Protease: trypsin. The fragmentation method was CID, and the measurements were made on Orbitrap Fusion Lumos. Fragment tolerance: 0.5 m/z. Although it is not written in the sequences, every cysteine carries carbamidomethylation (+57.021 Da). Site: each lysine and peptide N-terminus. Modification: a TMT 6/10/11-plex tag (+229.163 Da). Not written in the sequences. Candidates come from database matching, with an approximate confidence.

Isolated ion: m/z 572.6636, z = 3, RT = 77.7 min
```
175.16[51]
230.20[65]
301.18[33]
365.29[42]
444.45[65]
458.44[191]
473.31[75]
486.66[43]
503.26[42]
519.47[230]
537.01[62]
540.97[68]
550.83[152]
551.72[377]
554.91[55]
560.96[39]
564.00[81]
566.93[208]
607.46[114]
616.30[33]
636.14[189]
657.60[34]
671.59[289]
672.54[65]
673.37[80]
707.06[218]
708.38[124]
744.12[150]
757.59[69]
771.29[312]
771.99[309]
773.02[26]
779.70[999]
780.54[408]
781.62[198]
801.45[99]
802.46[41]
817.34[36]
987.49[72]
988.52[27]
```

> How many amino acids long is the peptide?
It contains 13 residues.

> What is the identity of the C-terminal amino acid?
Arginine [R].

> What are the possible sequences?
{"AAKGEGQLGAAER": 0.99}

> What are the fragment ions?
mz,ion
175.16,y1
301.18,b1
365.29,b3^2
458.44,b5^2
486.66,b6^2
503.26,y5
550.83,b7^2
566.93,precursor-H2O^3
607.46,b8^2
616.30,y6
636.14,b9^2
671.59,b10^2
673.37,y11^2
707.06,b11^2
708.38,y12^2
771.29,b12^2
801.45,y8
802.46,y8 13C
987.49,y10
988.52,y10 13C

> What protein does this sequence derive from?
Elongation factor 2 (Eef2, P05197), residues 237 to 249.

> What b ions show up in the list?
b1, b3, b5, b6, b7, b8, b9, b10, b11 and b12.

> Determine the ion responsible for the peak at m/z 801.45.
mz=801.45; ion=y8; description=the last 8 residues (GQLGAAER), charge 1+

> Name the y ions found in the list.
y1, y5, y6, y8, y10, y11 and y12.